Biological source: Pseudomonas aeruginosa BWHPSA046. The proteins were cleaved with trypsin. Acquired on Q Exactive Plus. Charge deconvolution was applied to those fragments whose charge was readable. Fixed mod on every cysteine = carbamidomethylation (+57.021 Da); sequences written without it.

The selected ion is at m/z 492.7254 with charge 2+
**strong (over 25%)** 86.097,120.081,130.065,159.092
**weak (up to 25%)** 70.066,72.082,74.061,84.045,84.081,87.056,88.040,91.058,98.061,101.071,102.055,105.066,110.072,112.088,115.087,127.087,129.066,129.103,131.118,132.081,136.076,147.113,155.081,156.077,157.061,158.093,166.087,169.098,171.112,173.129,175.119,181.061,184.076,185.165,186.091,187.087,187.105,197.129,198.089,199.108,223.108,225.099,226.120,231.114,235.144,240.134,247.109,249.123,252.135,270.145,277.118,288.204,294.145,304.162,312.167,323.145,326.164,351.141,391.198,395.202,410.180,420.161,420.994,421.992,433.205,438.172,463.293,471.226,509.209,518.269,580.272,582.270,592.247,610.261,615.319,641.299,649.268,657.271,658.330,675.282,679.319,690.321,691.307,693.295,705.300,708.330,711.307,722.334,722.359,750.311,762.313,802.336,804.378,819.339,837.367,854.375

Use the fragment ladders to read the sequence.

The neutral mass is 983.436 Da for the 2+ precursor at m/z 492.7254.

y series | from C-terminus | start H2O + H+ (19.018):
y1 175.119: +156.101 = R
y2 304.162: +129.043 = E
y3 433.205: +129.043 = E
y4 580.272: +147.067 = F
y5 708.330: +128.058 = Q
y6 837.367: +129.037 = E
Between the last y ion and the whole peptide (MH+): 147.08 = F

It matches FEQFEER, which is 983.435 Da by calculation.

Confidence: confident
Peak labels: {"120.081": "imm. F", "708.330": "y5", "249.123": "a2", "175.119": "y1", "837.367": "y6", "101.071": "imm. Q", "580.272": "y4", "84.045": "imm. E-H2O", "102.055": "imm. E", "304.162": "y2", "690.321": "y5-H2O", "691.307": "y5-NH3", "277.118": "b2", "112.088": "imm. R-NH3", "433.205": "y3", "158.093": "y1-NH3"}